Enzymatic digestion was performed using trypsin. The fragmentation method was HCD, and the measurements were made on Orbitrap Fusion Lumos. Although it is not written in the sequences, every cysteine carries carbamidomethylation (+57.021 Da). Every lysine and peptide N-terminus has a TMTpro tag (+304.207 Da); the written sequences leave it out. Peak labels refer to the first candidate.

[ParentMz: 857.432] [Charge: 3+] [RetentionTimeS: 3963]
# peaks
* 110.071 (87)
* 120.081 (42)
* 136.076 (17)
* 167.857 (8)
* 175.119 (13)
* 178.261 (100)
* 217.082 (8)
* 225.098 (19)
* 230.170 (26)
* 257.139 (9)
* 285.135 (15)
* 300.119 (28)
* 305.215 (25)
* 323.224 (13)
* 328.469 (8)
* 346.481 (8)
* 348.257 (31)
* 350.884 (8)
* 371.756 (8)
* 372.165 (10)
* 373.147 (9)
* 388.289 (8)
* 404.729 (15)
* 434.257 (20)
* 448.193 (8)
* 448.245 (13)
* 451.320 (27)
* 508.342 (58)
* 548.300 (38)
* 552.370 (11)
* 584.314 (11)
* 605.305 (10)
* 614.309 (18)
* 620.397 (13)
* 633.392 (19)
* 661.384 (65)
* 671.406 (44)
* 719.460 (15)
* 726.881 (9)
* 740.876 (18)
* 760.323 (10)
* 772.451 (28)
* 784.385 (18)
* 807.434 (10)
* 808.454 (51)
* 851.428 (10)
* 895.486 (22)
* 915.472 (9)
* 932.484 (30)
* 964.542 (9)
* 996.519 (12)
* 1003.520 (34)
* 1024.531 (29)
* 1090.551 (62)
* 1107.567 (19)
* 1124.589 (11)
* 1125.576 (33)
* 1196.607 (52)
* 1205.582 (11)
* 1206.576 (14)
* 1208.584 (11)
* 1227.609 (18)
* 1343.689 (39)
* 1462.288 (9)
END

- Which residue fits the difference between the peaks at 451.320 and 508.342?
  The observed gap, 57.022, agrees with the residue mass of glycine (G), 57.021.

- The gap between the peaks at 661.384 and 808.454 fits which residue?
  Difference 147.070, in line with phenylalanine (F) (residue mass 147.068).

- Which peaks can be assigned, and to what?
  {"110.071": "Imm-H", "661.384": "b3", "1090.551": "y7", "508.342": "y2", "1196.607": "b8", "808.454": "b4", "671.406": "y3", "120.081": "Imm-F", "1343.689": "b9", "548.300": "b2", "1003.520": "y6", "1125.576": "b7", "932.484": "y5", "1024.531": "b6", "772.451": "y4", "451.320": "y1", "305.215": "cleaved tag", "895.486": "b5", "434.257": "b1", "1107.567": "b7-H2O", "225.098": "int. HS", "633.392": "a3", "1227.609": "y8", "614.309": "y8++", "784.385": "b11++", "740.876": "b10++", "136.076": "Imm-Y", "285.135": "int. FH", "851.428": "p-H2O+++", "372.165": "int. FHS", "605.305": "y8-H2O++", "257.139": "int. FH-CO", "217.082": "int. SE"}

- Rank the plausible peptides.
  * ENIFSETAFHSACTYGK (confidence 99%)

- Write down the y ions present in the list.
  y1, y2, y3, y4, y5, y6, y7 and y8.